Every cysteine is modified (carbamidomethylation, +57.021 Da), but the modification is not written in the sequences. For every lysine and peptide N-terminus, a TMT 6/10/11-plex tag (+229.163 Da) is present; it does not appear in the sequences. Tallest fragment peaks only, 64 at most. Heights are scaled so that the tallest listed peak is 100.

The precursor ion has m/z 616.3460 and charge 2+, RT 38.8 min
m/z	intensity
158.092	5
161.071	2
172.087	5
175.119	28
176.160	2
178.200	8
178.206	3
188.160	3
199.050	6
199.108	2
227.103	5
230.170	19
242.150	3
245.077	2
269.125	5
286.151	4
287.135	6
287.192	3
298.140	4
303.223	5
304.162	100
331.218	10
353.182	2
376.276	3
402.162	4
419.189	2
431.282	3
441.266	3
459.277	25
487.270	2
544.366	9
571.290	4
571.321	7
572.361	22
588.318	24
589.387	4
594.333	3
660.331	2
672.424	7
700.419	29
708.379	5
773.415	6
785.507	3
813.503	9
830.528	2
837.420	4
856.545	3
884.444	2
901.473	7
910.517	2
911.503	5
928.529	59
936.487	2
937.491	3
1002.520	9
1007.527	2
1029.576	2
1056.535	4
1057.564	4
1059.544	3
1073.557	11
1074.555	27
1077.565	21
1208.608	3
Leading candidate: TQLQLDER - firm, 99%
Formula: C49[13C]4H91N14[15N]O18 | Error: +0.3 ppm | Backbone bonds with an ion: 7 of 7 | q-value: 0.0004 | Species: Mus musculus | Observed mass: 1230.677 Da | Residues whose order the peaks leave open: none
What each peak is:
m/z 158.092: y1-17
m/z 175.119: y1
m/z 230.170: whole tag
m/z 242.150: internal QL
m/z 245.077: internal DE
m/z 286.151: y2-18
m/z 287.135: y2-17
m/z 303.223: a1
m/z 304.162: y2
m/z 331.218: b1
m/z 402.162: y3-17
m/z 419.189: y3
m/z 431.282: a2
m/z 441.266: b2-18
m/z 459.277: b2
m/z 544.366: a3
m/z 572.361: b3
m/z 660.331: y5
m/z 672.424: a4
m/z 700.419: b4
m/z 773.415: y6
m/z 785.507: a5
m/z 813.503: b5
m/z 884.444: y7-17
m/z 901.473: y7
m/z 910.517: b6-18
m/z 911.503: b6-17
m/z 928.529: b6
m/z 1029.576: a7
m/z 1057.564: b7

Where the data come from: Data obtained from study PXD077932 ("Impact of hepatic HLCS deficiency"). The sample analysed here came from Mus musculus. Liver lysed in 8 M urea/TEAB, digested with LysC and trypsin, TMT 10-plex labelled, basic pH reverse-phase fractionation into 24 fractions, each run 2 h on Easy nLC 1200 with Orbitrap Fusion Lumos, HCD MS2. Conditions of this sample: run type: fraction series; material: liver; genotype: Hlcs floxed; time: 24 h fasted; tmt mix: eGFP-injected control and iCre-injected Hlcs liver knockout; fraction: 21. enzyme=trypsin. How were the spectra acquired? On Orbitrap Fusion Lumos, using HCD.